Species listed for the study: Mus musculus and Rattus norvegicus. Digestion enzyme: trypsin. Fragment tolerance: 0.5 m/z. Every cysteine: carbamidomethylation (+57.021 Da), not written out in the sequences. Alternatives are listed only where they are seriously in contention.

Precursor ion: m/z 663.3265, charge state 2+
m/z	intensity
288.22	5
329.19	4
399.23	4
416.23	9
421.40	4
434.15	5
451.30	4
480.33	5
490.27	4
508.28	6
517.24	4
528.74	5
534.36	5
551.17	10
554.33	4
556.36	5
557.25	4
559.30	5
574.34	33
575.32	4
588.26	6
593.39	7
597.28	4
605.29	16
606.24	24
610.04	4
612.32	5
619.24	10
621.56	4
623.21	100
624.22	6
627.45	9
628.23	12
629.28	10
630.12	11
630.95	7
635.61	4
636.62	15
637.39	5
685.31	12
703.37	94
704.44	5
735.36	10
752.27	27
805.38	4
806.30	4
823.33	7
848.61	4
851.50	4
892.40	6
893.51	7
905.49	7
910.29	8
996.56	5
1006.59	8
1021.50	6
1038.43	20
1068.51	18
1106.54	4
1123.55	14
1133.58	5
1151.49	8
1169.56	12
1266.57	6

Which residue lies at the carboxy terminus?
Arginine, i.e. R.

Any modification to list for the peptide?
No, there is none to report.

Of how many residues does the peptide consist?
The peptide is 11 residues long.

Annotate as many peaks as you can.
288.22 y2
416.23 y3
574.34 y5
703.37 y6
905.49 y8
1068.51 y9
1169.56 y10
508.28 b4
623.21 b5
752.27 b6
823.33 b7
910.29 b8
1038.43 b9
399.23 y3-17
556.36 y5-18
685.31 y6-18
490.27 b4-18
605.29 b5-18
606.24 b5-17
735.36 b6-17
805.38 b7-18
806.30 b7-17
892.40 b8-18
1133.58 b10-18
480.33 a4
1123.55 a10
575.32 y5+i
624.22 b5+i
704.44 y6+i

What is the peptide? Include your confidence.
1. RTYSDEASQLR	confident